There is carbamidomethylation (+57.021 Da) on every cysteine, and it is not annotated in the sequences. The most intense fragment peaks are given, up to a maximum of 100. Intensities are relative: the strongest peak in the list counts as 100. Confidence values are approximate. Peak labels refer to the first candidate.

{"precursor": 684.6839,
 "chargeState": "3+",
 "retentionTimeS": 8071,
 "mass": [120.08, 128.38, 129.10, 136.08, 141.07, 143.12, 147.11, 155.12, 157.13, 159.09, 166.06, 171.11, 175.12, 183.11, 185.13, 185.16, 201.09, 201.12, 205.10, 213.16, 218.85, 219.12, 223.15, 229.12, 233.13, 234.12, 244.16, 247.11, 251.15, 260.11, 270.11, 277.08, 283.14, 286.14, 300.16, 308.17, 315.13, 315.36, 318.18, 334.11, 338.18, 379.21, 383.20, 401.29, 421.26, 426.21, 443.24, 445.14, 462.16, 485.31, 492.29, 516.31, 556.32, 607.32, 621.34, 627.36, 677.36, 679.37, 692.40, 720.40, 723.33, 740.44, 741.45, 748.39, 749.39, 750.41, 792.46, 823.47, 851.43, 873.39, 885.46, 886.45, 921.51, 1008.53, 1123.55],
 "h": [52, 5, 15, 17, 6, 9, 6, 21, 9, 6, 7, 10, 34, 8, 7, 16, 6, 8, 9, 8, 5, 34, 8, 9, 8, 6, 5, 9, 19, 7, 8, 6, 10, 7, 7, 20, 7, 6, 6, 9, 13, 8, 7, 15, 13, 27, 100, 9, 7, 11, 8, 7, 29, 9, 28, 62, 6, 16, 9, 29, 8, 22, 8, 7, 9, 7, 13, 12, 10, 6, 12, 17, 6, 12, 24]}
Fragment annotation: 175.12: y1, 223.15: a2, 251.15: b2, 300.16: internal-AEV, 308.17: b3, 315.13: internal-QGE, 334.11: internal-GEM[Oxidation], 379.21: internal-HGLA, 421.26: b4, 426.21: y4-17, 443.24: y4, 492.29: b5, 556.32: y5, 621.34: b6, 627.36: y6, 692.40: a7, 720.40: b7, 740.44: y7
Peptide: IHGLAEVMQGEM[Oxidation]IALPGNR
Confidence: leaning, 75%
Alternative assignments: IHGLAEVM[Oxidation]QGEMIALPGNR [doubtful, 20%]
Protein: ATP synthase subunit alpha (atpA, B4F0E5) | Location: 41-59

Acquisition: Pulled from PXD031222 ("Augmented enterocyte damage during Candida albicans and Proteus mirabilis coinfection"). The study covers Candida albicans and Proteus mirabilis HI4320. The sample: strain: HI4320; medium: KBM cell culture medium; treatment: none (unconditioned medium); time: 5 h. Proteins were subjected to digestion with trypsin. The instrument in this experiment was Q Exactive HF.